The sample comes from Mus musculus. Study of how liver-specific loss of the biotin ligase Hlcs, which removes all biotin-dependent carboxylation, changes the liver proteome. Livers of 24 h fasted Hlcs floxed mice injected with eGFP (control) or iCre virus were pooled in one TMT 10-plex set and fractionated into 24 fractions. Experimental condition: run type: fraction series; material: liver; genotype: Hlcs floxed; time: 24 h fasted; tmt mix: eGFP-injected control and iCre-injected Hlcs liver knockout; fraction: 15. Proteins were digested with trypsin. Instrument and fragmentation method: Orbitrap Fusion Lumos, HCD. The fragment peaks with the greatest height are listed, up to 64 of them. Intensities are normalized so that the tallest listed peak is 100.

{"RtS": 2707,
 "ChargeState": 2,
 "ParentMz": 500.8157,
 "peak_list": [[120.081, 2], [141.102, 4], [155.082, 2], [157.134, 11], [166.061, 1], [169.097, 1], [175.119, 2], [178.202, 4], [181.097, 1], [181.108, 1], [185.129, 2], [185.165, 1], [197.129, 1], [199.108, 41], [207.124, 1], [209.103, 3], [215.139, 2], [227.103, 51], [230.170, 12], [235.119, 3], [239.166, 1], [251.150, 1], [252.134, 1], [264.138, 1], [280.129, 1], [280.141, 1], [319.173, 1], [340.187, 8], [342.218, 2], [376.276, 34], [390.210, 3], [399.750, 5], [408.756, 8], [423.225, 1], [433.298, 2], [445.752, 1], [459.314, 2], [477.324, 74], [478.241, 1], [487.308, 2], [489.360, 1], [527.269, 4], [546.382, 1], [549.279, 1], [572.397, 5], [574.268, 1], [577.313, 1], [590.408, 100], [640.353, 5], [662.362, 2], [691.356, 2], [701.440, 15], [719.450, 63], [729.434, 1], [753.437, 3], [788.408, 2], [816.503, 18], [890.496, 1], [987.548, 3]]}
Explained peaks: 376.276 (y1), 477.324 (y2), 590.408 (y3), 719.450 (y4), 816.503 (y5), 408.756 (y5²⁺), 185.129 (b2), 459.314 (y2-H2O), 572.397 (y3-H2O), 701.440 (y4-H2O), 399.750 (y5-H2O²⁺), 157.134 (a2), 197.129 (int LT-H2O), 199.108 (int PE-CO), 215.139 (int LT), 227.103 (int PE), 340.187 (int IPE), 230.170 (tag ion)
Best match: AIPELTK[TMT6plex]
Estimated probability: 65%
Other contenders: ALPELTK[TMT6plex] 30%
Mass alone cannot separate the I and L versions.
Neutral mass: 999.617 Da